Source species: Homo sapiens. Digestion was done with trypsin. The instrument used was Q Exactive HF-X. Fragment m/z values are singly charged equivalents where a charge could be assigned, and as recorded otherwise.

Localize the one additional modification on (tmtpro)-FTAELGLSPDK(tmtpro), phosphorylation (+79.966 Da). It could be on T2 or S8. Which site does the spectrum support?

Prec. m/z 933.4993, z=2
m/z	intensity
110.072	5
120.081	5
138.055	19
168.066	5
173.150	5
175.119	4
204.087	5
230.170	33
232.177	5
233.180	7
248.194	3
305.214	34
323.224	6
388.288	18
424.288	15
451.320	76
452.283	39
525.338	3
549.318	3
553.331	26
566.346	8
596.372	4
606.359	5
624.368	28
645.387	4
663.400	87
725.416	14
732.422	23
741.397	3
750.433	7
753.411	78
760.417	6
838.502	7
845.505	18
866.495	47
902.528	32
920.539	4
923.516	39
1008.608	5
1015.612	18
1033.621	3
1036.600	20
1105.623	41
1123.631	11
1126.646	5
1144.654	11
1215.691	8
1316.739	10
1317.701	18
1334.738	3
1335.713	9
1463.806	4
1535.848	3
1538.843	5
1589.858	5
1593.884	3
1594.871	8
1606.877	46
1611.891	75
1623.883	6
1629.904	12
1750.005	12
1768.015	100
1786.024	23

b4+ at 753.411, b5+ at 866.495 and b6+ at 923.516: consistent with S8, not with T2. site: S8 | peptide: (tmtpro)-FTAELGLS(ph)PDK(tmtpro).

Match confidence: 99%
Interpreted peaks: imm. F at 120.081, intact tag at 305.214, a1+ at 424.288, y1+ at 451.320, b1+ at 452.283, a2+ at 525.338, y2-NH3+ at 549.318, b2+ at 553.331, y2+ at 566.346, a3+ at 596.372, b3-H2O+ at 606.359, b3+ at 624.368, y3-H2O+ at 645.387, y3+ at 663.400, a4+ at 725.416, y4-H3PO4+ at 732.422, b4+ at 753.411, a5+ at 838.502, y5-H3PO4+ at 845.505, b5+ at 866.495, y6-H3PO4+ at 902.528, b6+ at 923.516, a7+ at 1008.608, y7-H3PO4+ at 1015.612, b7+ at 1036.600, b8-H3PO4+ at 1105.623, y8-H3PO4+ at 1144.654, y9-H3PO4+ at 1215.691, y10-H3PO4+ at 1316.739, b10-H3PO4+ at 1317.701